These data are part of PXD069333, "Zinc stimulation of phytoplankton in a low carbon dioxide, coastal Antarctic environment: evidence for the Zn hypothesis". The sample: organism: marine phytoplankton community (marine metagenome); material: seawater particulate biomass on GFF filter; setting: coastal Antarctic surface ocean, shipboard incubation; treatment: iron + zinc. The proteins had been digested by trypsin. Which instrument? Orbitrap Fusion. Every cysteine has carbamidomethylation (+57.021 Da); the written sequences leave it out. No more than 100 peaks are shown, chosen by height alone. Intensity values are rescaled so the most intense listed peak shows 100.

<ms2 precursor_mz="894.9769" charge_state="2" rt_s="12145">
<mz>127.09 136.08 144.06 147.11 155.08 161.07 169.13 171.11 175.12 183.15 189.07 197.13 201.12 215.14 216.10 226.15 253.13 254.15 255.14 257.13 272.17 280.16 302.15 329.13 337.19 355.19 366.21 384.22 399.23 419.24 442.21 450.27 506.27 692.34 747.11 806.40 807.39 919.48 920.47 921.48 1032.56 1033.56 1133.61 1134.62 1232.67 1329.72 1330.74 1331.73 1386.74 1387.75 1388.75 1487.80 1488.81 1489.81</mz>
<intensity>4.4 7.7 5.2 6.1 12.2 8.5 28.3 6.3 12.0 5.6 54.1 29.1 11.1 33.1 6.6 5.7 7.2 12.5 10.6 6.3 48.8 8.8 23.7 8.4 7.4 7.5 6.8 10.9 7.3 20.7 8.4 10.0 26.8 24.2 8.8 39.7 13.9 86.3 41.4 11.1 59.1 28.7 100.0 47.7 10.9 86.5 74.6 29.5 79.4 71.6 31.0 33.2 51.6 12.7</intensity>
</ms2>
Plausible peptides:
* GMLTGPVTILNWSFPR, very high, 99%
Chemical formula: C83H129N21O21S
Calculated mass: 1787.9393 Da
Error: -0.0 ppm
Share of listed intensity explained: 84%
Bonds covered: 14 of 15
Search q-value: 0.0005
Order taken from the database: G1-M2
Peak labels: 127.09 -> internal GP-CO, 155.08 -> internal GP, 161.07 -> a2+, 169.13 -> internal PV-CO, 175.12 -> y1+, 189.07 -> b2+, 197.13 -> internal PV, 201.12 -> internal VT, 215.14 -> internal LT, 254.15 -> internal GPV, 255.14 -> y2-NH3+, 272.17 -> y2+, 302.15 -> b3+, 355.19 -> internal TGPV, 419.24 -> y3+, 442.21 -> b5-H2O+, 506.27 -> y4+, 692.34 -> y5+, 806.40 -> y6+, 807.39 -> y6+ M+1, 919.48 -> y7+, 920.47 -> y7+ M+1, 921.48 -> y7+ M+2, 1032.56 -> y8+, 1033.56 -> y8+ M+1, 1133.61 -> y9+, 1134.62 -> y9+ M+1, 1232.67 -> y10+, 1329.72 -> y11+, 1330.74 -> y11+ M+1, 1331.73 -> y11+ M+2, 1386.74 -> y12+, 1487.80 -> y13+, 1488.81 -> y13+ M+1, 1489.81 -> y13+ M+2